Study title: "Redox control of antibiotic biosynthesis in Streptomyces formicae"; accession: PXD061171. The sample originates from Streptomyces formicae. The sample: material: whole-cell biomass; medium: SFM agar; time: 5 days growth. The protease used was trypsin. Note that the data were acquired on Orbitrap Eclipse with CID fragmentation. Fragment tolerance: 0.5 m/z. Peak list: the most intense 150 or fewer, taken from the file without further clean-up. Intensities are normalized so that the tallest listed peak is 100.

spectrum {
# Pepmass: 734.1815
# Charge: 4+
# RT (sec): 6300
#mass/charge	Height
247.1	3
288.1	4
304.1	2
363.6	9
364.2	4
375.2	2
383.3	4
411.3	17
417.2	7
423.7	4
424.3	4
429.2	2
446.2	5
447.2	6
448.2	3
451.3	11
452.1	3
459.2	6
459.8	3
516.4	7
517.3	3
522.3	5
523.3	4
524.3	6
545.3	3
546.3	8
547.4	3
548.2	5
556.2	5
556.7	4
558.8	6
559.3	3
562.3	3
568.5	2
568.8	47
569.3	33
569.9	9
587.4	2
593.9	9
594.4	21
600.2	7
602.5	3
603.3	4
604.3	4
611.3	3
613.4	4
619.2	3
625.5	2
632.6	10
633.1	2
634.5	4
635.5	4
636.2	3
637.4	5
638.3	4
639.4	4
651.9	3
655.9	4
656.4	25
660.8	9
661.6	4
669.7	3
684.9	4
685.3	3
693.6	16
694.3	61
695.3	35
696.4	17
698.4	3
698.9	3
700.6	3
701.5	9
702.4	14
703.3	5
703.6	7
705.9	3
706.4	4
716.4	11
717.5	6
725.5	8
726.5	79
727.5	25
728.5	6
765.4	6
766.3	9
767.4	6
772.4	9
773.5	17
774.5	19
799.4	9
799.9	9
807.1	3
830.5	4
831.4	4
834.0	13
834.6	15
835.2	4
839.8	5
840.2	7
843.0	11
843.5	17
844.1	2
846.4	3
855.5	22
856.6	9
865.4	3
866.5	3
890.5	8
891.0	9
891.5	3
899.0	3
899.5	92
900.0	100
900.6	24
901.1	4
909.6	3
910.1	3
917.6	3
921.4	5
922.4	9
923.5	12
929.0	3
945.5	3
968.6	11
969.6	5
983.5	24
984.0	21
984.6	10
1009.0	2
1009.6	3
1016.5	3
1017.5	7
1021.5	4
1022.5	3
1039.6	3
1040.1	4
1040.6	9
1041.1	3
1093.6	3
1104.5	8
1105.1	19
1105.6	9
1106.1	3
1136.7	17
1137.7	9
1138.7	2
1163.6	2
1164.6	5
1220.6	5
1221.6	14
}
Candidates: {"[+304.2071]-TLDVLAQADRPLSLPALEPLVELR": "confident, 99%"}
Calculated monoisotopic mass: 2932.6922 Da | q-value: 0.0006 | Protein match: DNA 3'-5' helicase (KY5_5947c, A0A291QHP7)
Peak annotations: 900.0 (b14 2+); 726.5 (y6); 694.3 (b10 2+); 569.3 (y10 2+); 727.5 (y6 M+1); 983.5 (b16 2+); 855.5 (y7); 774.5 (y14 2+); 1105.1 (b18 2+); 1136.7 (y10); 834.0 (b13-H2O 2+); 843.0 (b13 2+ or y15-H2O 2+); 968.6 (y8); 799.4 (b12 2+); 1040.6 (b17 2+); 856.6 (y7 M+1); 1137.7 (y10 M+1); 890.5 (b14-H2O 2+); 725.5 (y13 2+); 417.2 (y3); 969.6 (y8 M+1); 634.5 (b3); 1039.6 (y9); 917.6 (b6)